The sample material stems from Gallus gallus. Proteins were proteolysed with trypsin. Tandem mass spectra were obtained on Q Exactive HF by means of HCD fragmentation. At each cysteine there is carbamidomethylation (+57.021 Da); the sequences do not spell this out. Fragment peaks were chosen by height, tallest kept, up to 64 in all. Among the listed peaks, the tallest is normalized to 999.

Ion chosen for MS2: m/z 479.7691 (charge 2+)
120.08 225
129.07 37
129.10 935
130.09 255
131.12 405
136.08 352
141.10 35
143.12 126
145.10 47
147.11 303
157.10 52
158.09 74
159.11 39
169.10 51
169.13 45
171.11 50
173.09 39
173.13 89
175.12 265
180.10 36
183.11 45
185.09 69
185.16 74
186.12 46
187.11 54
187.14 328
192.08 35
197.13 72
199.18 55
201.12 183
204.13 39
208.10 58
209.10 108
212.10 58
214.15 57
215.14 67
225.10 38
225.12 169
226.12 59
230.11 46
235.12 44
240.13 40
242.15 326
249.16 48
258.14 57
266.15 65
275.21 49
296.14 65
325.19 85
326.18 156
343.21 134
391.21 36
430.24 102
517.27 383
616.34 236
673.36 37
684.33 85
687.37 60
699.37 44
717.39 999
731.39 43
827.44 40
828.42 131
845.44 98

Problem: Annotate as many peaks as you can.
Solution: 175.12 y1, 343.21 y3, 430.24 y4, 517.27 y5, 717.39 y7, 845.44 y8, 242.15 b2, 158.09 y1-NH3, 326.18 y3-NH3, 699.37 y7-H2O, 827.44 y8-H2O, 828.42 y8-NH3, 225.12 b2-NH3, 325.19 b3-H2O, 214.15 a2

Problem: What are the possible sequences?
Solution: {"IQTVSSPAR": 0.99}

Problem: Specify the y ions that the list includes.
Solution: y1, y3, y4, y5, y7 and y8.